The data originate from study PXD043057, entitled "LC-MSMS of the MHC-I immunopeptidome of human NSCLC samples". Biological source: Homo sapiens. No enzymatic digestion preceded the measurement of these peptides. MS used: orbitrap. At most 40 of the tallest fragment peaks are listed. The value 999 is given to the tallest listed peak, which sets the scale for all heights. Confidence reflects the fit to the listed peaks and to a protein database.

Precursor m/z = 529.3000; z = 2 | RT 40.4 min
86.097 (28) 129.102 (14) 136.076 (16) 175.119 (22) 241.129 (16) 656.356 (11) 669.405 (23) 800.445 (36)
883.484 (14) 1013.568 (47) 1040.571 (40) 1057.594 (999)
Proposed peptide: TRMGPLINR (confidence 90%)
Bonds covered: 4 of 8
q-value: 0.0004
Taxon: Homo sapiens
Measured neutral mass: 1056.585 Da
Order taken from the database: T1-R2, G4-L6, I7-N8
Annotated peaks: [(1057.594, "p"), (800.445, "y7"), (86.097, "Imm-L/I"), (669.405, "y6"), (175.119, "y1"), (241.129, "b2-NH3"), (883.484, "b8"), (656.356, "b6")]